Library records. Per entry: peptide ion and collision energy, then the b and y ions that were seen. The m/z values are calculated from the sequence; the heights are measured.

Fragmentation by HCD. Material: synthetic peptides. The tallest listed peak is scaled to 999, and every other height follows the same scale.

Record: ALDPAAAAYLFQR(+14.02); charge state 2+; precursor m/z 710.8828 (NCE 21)
#1 189.135=130 <y1>
#2 300.155=110 <b3>
#3 317.193=130 <y2>
#4 397.208=20 <b4>
#5 464.262=420 <y3>
#6 468.245=200 <b5>
#7 539.282=370 <b6>
#8 577.346=350 <y4>
#9 610.320=669 <b7>
#10 675.364=90 <y12++>
#11 681.357=549 <b8>
#12 740.409=829 <y5>
#13 811.446=999 <y6>
#14 844.420=230 <b9>
#15 882.483=490 <y7>
#16 953.520=310 <y8>
#17 957.504=200 <b10>
#18 1104.572=60 <b11>
#19 1232.631=60 <b12>

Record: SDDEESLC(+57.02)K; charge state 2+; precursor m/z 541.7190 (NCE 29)
#1 147.113=150 <y1>
#2 203.066=639 <b2>
#3 307.143=529 <y2>
#4 318.093=360 <b3>
#5 420.228=110 <y3>
#6 440.689=10 <y7++>
#7 447.136=70 <b4>
#8 507.260=509 <y4>
#9 576.178=20 <b5>
#10 636.302=539 <y5>
#11 663.210=10 <b6>
#12 765.345=380 <y6>
#13 880.372=999 <y7>
#14 995.399=150 <y8>

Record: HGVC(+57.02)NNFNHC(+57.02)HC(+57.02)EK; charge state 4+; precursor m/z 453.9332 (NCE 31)
#1 147.113=210 <y1>
#2 195.088=609 <b2>
#3 227.597=30 <b4++>
#4 287.126=20 <y4++>
#5 294.156=999 <b3>
#6 341.640=40 <b6++>
#7 367.141=100 <y5++>
#8 377.820=40 <y8+++>
#9 435.671=649 <y6++>
#10 436.186=599 <y3>
#11 454.187=579 <b4>
#12 492.692=559 <y7++>
#13 566.227=639 <y8++>
#14 568.230=410 <b5>
#15 573.245=190 <y4>
#16 623.248=240 <y9++>
#17 680.269=40 <y10++>
#18 682.273=230 <b6>
#19 733.276=390 <y5>
#20 870.335=150 <y6>
#21 984.377=30 <y7>

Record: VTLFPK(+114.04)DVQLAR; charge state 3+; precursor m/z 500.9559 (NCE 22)
#1 201.123=210 <b2>
#2 246.156=20 <y2>
#3 293.687=10 <y5++>
#4 314.207=30 <b3>
#5 359.240=40 <y3>
#6 461.276=50 <b4>
#7 472.270=20 <y7++>
#8 487.299=100 <y4>
#9 520.796=999 <y8++>
#10 586.367=20 <y5>
#11 594.330=450 <y9++>
#12 650.872=460 <y10++>
#13 701.394=240 <y6>
#14 915.493=10 <b7>
#15 1040.585=60 <y8>

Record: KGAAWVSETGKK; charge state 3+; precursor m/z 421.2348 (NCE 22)
#1 147.113=50 <y1>
#2 186.124=20 <b2>
#3 217.142=50 <y4++>
#4 257.642=90 <b5++>
#5 281.663=30 <y5++>
#6 307.176=50 <b6++>
#7 325.179=350 <y6++>
#8 328.198=60 <b4>
#9 332.229=80 <y3>
#10 350.692=60 <b7++>
#11 374.714=90 <y7++>
#12 433.277=270 <y4>
#13 467.753=20 <y8++>
#14 503.272=30 <y9++>
#15 514.277=729 <b5>
#16 538.790=20 <y10++>
#17 558.296=30 <b11++>
#18 562.320=230 <y5>
#19 567.301=330 <y11++>
#20 613.346=300 <b6>
#21 649.352=999 <y6>
#22 700.378=50 <b7>
#23 748.420=80 <y7>
#24 829.420=50 <b8>
#25 934.499=10 <y8>
#26 987.489=10 <b10>

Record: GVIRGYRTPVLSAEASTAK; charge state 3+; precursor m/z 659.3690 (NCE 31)
#1 147.113=999 <y1>
#2 157.097=70 <b2>
#3 218.150=609 <y2>
#4 270.181=40 <b3>
#5 319.198=230 <y3>
#6 401.738=190 <b7++>
#7 406.230=90 <y4>
#8 426.282=50 <b4>
#9 452.262=150 <b8++>
#10 477.267=220 <y5>
#11 550.322=40 <b10++>
#12 606.309=60 <y6>
#13 606.864=90 <b11++>
#14 650.380=270 <b12++>
#15 677.346=70 <y7>
#16 685.899=270 <b13++>
#17 747.402=60 <y14++>
#18 750.420=939 <b14++>
#19 764.378=230 <y8>
#20 775.912=110 <y15++>
#21 785.939=490 <b15++>
#22 829.455=589 <b16++>
#23 879.979=869 <b17++>
#24 915.497=759 <b18++>
#25 1073.584=70 <y11>

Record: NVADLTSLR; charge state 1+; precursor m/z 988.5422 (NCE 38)
#1 175.119=679 <y1>
#2 214.119=509 <b2>
#3 285.156=140 <b3>
#4 288.203=100 <y2>
#5 375.235=90 <y3>
#6 400.183=460 <b4>
#7 476.283=70 <y4>
#8 513.267=60 <b5>
#9 589.367=999 <y5>
#10 614.314=50 <b6>
#11 704.394=80 <y6>

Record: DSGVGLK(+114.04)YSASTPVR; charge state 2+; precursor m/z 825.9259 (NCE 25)
#1 175.119=80 <y1>
#2 203.066=20 <b2>
#3 260.088=150 <b3>
#4 359.156=160 <b4>
#5 371.240=360 <y3>
#6 416.178=140 <b5>
#7 472.288=150 <y4>
#8 511.251=80 <b9++>
#9 529.262=220 <b6>
#10 559.320=230 <y5>
#11 561.799=130 <y9++>
#12 618.341=140 <y10++>
#13 630.357=210 <y6>
#14 646.852=619 <y11++>
#15 696.386=200 <y12++>
#16 717.389=549 <y7>
#17 724.896=330 <y13++>
#18 768.412=210 <y14++>
#19 771.400=350 <b7>
#20 880.452=999 <y8>
#21 934.463=150 <b8>
#22 1021.495=60 <b9>
#23 1092.532=70 <b10>
#24 1122.590=509 <y9>
#25 1179.564=50 <b11>
#26 1235.674=100 <y10>
#27 1280.612=80 <b12>
#28 1292.696=519 <y11>
#29 1476.733=20 <b14>

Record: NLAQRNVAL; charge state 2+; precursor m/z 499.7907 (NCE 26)
#1 132.102=130 <y1>
#2 203.139=220 <y2>
#3 228.134=340 <b2>
#4 299.171=90 <b3>
#5 349.191=80 <b6++>
#6 398.725=250 <b7++>
#7 434.243=90 <b8++>
#8 442.769=20 <y8++>
#9 572.352=70 <y5>
#10 583.331=20 <b5>
#11 697.374=150 <b6>
#12 700.410=260 <y6>
#13 771.447=999 <y7>
#14 796.442=290 <b7>
#15 867.480=180 <b8>
#16 884.531=20 <y8>

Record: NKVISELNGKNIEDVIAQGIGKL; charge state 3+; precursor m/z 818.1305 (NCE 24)
#1 243.145=444 <b2>
#2 317.218=222 <y3>
#3 342.214=555 <b3>
#4 455.298=222 <b4>
#5 487.324=111 <y5>
#6 599.333=111 <b11++>
#7 686.420=222 <y7>
#8 720.396=111 <b13++>
#9 777.910=222 <b14++>
#10 799.504=222 <y8>
#11 827.444=333 <b15++>
#12 883.986=222 <b16++>
#13 891.510=111 <y17++>
#14 898.572=111 <y9>
#15 983.534=111 <b18++>
#16 999.547=555 <y19++>
#17 1012.045=111 <b19++>
#18 1013.599=222 <y10>
#19 1056.089=999 <y20++>
#20 1068.587=222 <b20++>
#21 1097.097=111 <b21++>
#22 1105.623=888 <y21++>
#23 1142.642=222 <y11>